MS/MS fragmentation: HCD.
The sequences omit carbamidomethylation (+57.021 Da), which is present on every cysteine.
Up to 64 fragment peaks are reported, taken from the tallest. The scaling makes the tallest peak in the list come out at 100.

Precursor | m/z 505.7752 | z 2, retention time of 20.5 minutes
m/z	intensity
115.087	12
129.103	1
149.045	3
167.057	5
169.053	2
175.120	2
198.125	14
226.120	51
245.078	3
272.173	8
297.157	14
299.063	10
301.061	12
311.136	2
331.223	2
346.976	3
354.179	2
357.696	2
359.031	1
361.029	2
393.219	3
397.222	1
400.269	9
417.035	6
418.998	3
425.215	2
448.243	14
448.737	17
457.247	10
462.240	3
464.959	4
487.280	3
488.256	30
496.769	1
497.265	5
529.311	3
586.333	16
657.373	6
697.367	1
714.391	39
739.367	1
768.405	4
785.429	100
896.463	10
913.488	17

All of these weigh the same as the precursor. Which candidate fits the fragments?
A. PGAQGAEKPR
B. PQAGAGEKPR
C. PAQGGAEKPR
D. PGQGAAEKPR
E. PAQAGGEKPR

PQAGAGEKPR (B).

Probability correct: 99%
Peak annotations: y1 (175.120); a2 (198.125); b2 (226.120); y2 (272.173); b3 (297.157); b4 (354.179); y7^2 (357.696); y8^2 (393.219); a5 (397.222); y3 (400.269); b5 (425.215); y9-H2O^2 (448.243); y9-NH3^2 (448.737); y9^2 (457.247); prec-H2O^2 (496.769); prec-NH3^2 (497.265); y4 (529.311); y5 (586.333); y6 (657.373); y7-NH3 (697.367); y7 (714.391); y8-NH3 (768.405); y8 (785.429); y9-NH3 (896.463); y9 (913.488)